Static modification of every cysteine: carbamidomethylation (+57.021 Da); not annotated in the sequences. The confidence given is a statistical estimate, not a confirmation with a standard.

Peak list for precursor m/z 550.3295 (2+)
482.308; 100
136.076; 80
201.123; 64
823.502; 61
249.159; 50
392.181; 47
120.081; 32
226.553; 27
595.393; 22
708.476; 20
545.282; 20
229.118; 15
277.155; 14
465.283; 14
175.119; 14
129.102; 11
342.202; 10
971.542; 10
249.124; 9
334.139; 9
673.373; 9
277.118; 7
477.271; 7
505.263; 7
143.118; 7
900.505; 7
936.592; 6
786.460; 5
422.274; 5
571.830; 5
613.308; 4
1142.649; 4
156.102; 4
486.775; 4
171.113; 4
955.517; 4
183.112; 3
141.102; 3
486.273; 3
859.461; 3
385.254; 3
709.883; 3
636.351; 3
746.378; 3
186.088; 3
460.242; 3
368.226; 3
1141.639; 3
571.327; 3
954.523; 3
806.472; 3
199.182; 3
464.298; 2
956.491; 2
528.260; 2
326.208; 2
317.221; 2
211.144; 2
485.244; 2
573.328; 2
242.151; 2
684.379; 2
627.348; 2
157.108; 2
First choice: YLDLIPPLR (confident)
Chemical formula: C53H86N12O13; Precursor mass error: +0.7 ppm; Backbone bonds with an ion: 7 of 8; Protein match: 5'-nucleotidase/2',3'-cyclic phosphodiesterase-like hydrolase (Ferpe_1001, H9UC67); Protein's organism: Fervidobacterium pennivorans; Observed mass: 1098.644 Da
Peak assignments: y1 175.119 | y3 385.254 | y4 482.308 | y5 595.393 | y6 708.476 | y7 823.502 | y8 936.592 | b2 277.155 | b3 392.181 | b4 505.263 | y1-H2O 157.108 | y3-NH3 368.226 | y4-H2O 464.298 | y4-NH3 465.283 | y7-NH3 806.472 | a2 249.159 | a4 477.271 | internal IP 211.144 | internal LDL 342.202 | Y immonium 136.076
Further peaks fit a co-eluting peptide: DIFEGIANIKPSWR/3 at m/z 549.29, with b2 229.118 | y4 545.282 | y5 673.373 | y6 786.460 | y7 900.505 | y8 971.542

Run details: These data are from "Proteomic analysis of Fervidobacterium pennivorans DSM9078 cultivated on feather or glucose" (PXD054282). Taxonomy: Fervidobacterium pennivorans DSM 9078. Conditions of this sample: strain: DSM 9078; genome: CP003260. The protease here was trypsin. The peptides were measured on Orbitrap Exploris 480.